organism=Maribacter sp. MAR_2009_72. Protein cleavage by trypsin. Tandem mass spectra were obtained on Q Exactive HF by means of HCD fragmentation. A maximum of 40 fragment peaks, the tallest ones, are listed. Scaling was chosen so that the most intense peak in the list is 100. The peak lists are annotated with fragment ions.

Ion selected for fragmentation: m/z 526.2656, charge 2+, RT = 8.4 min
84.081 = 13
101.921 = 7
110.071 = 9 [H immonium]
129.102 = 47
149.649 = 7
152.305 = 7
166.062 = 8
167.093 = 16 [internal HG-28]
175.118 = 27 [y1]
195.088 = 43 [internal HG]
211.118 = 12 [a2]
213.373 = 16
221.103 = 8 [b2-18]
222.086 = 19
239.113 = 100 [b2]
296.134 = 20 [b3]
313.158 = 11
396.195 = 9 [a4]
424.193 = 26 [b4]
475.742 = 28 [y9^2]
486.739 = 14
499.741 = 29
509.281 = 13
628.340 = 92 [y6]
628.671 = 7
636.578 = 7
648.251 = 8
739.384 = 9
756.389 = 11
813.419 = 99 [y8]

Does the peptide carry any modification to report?
The answer is no.

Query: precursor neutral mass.
1050.517 Da, where the mass equals 2 times (m/z − 1.00728).

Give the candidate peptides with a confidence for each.
THGQPASPTR
ID confidence: confident

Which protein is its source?
Adenylosuccinate lyase (SAMN05192540_3417, A0A1H4TB37, Maribacter dokdonensis), residues 168 to 177 (shared; other genes: 3).

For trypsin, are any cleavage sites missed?
It has none.

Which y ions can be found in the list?
y1, y6, y8 and y9.

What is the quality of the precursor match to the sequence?
Theoretical m/z = 526.2676, thus error = -3.8 ppm.